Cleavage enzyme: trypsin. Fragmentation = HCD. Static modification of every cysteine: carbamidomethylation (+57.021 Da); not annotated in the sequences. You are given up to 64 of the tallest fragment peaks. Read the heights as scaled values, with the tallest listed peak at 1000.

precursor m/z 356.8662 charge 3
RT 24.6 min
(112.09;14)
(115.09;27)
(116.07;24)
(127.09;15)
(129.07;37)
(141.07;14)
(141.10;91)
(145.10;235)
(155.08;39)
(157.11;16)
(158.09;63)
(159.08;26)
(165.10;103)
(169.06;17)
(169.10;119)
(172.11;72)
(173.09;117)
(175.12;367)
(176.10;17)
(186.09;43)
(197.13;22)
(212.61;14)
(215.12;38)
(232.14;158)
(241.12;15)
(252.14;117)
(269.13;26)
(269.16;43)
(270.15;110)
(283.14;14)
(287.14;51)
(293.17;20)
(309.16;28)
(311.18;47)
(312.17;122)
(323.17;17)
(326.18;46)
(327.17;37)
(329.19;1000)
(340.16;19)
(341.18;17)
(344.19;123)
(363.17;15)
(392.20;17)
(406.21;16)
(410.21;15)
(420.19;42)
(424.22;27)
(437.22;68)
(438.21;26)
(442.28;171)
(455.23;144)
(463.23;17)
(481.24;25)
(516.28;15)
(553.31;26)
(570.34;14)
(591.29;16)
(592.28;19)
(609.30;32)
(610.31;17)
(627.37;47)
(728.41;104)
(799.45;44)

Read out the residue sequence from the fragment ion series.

The precursor sits at m/z 356.8662 with charge 3+, so the neutral mass is 1067.577 Da.

The y-ion series, read from the C-terminus, with a start of 19.018 (water plus a proton):
y1 175.12: +156.10 = R
y2 232.14: +57.02 = G
y3 329.19: +97.05 = P
y4 442.28: +113.09 = L/I
y5 570.34: +128.06 = Q
y7 728.41: +158.07 = possibly A + S, or G + T (order not shown)
y8 799.45: +71.04 = A
Subtract the last y ion from the whole peptide (MH+): 269.13 = an open gap

b ions: N-terminus first, starting mass one proton (1.007):
b2 173.09: +172.08 = possibly A + T (order not shown)
b3 270.15: +97.06 = P
b4 341.18: +71.03 = A

Result: <172.08>PA<158.07>QLPGR, incomplete where a mass is shown. I and L are not distinguished.

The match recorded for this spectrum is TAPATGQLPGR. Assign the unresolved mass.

172.08 = TA (calculated 172.085)
158.07 = TG (calculated 158.069)
Peptide mass: 1067.572 Da (calculated).

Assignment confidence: confident, 99%
Matched peaks:
112.09,imm(R-NH3)
141.07,internal TG-H2O
141.10,internal AP-CO
145.10,a2
155.08,b2-H2O
157.11,y1-H2O
158.09,y1-NH3
159.08,internal TG
165.10,y3++
169.10,internal AP
173.09,b2
175.12,y1
186.09,internal GQ
215.12,y2-NH3
232.14,y2
252.14,b3-H2O
269.13,internal TGQ-H2O
270.15,b3
287.14,internal TGQ
311.18,y3-H2O
312.17,y3-NH3
323.17,b4-H2O
327.17,internal PATG
329.19,y3
341.18,b4
424.22,b5-H2O
442.28,y4
455.23,internal PATGQ
481.24,b6-H2O
553.31,y5-NH3
570.34,y5
609.30,b7-H2O
728.41,y7
799.45,y8